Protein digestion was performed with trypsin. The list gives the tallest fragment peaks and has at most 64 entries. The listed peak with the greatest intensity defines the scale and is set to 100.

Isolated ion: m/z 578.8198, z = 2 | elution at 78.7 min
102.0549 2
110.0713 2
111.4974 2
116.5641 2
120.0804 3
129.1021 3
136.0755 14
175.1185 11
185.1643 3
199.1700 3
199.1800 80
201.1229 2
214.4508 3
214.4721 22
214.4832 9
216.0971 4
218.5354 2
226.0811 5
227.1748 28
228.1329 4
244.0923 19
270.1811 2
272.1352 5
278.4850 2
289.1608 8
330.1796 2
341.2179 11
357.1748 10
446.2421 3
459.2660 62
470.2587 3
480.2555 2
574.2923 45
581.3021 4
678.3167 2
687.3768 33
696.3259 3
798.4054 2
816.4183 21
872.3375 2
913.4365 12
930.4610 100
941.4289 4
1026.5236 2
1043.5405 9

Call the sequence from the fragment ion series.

Since the precursor at m/z 578.8198 has charge 2+, its neutral mass is 1155.625 Da.

y ions: C-terminus first, starting mass water plus a proton (19.018):
y1 175.1185: +156.1007 = R
y2 289.1608: +114.0423 = N
y4 459.2660: +170.1052 = perhaps A + V, or G + L/I (order unknown)
y5 574.2923: +115.0263 = D
y6 687.3768: +113.0845 = L/I
y7 816.4183: +129.0415 = E
y8 930.4610: +114.0427 = N
y9 1043.5405: +113.0795 = L/I
Taking the last y ion from MH+ leaves 113.09 = L/I

b series, read from the N-terminus, beginning at a proton (1.007):
b2 227.1748: +226.1675 = tentatively L/I + L/I
b3 341.2179: +114.0431 = N
b4 470.2587: +129.0408 = E

Combined: LLNELD[170.1052]NR. These steps give only the mass of each gap. L is written for L/I.

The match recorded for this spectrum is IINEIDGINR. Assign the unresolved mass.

GI accounts for the 170.1052 gap (calc. 170.106).
Whole peptide: calculated 1155.625 Da, measured 1155.625.

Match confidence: 0.99
Interpreted peaks: 102.05 is immonium E, 175.12 is y1, 199.18 is a2, 216.10 is internal-NE-CO, 226.08 is internal-NE-H2O, 227.17 is b2, 228.13 is internal-IN, 244.09 is internal-NE, 272.14 is y2-NH3, 289.16 is y2, 341.22 is b3, 357.17 is internal-INE, 459.27 is y4, 470.26 is b4, 574.29 is y5, 687.38 is y6, 798.41 is y7-H2O, 816.42 is y7, 913.44 is y8-NH3, 930.46 is y8, 1026.52 is y9-NH3, 1043.54 is y9